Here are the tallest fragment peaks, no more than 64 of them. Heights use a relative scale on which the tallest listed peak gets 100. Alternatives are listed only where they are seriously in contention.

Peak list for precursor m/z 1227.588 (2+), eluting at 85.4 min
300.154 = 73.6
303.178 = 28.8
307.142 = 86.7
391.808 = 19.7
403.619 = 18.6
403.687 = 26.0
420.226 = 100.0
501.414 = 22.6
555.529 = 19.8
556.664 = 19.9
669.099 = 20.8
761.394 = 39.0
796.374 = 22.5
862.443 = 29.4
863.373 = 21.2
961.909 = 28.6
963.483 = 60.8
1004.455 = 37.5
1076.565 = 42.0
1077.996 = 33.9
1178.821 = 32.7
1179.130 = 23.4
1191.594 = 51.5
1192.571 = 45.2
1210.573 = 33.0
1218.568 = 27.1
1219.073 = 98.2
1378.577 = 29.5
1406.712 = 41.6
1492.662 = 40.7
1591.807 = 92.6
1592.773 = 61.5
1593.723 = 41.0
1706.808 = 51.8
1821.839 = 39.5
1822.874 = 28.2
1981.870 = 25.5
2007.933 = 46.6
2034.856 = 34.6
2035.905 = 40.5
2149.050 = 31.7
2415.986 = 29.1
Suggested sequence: GELFWDDGQSKDLTTNNILC[Carbamidomethyl]K (prob. 99%)
Elemental formula: C106H164N28O37S
Intensity explained: 58%
Bond coverage: 13 of 20
Protein: Sucrase-isomaltase, intestinal (Mgam, A0A571BF69)
Location: 2617-2637
Annotated peaks:
300.154 = 73.6 (b3)
303.178 = 28.8 (unknown)
307.142 = 86.7 (y2)
391.808 = 19.7 (unknown)
403.619 = 18.6 (unknown)
403.687 = 26.0 (unknown)
420.226 = 100.0 (y3)
501.414 = 22.6 (unknown)
555.529 = 19.8 (unknown)
556.664 = 19.9 (unknown)
669.099 = 20.8 (unknown)
761.394 = 39.0 (y6)
796.374 = 22.5 (unknown)
862.443 = 29.4 (y7)
863.373 = 21.2 (unknown)
961.909 = 28.6 (unknown)
963.483 = 60.8 (y8)
1004.455 = 37.5 (y17 2+)
1076.565 = 42.0 (y9)
1077.996 = 33.9 (y18 2+)
1178.821 = 32.7 (unknown)
1179.130 = 23.4 (unknown)
1191.594 = 51.5 (y10)
1192.571 = 45.2 (unknown)
1210.573 = 33.0 (unknown)
1218.568 = 27.1 (precursor-H2O 2+)
1219.073 = 98.2 (precursor-NH3 2+)
1378.577 = 29.5 (b12)
1406.712 = 41.6 (y12)
1492.662 = 40.7 (unknown)
1591.807 = 92.6 (y14)
1592.773 = 61.5 (unknown)
1593.723 = 41.0 (unknown)
1706.808 = 51.8 (y15)
1821.839 = 39.5 (y16)
1822.874 = 28.2 (unknown)
1981.870 = 25.5 (unknown)
2007.933 = 46.6 (y17)
2034.856 = 34.6 (unknown)
2035.905 = 40.5 (unknown)
2149.050 = 31.7 (unknown)
2415.986 = 29.1 (unknown)

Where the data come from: Experimental condition: strain: C57BL/6J; material: feces; treatment: 20% casein protein diet. The sample was digested using trypsin. The peptide ions were fragmented by HCD; the mass spectrometer was Q Exactive HF.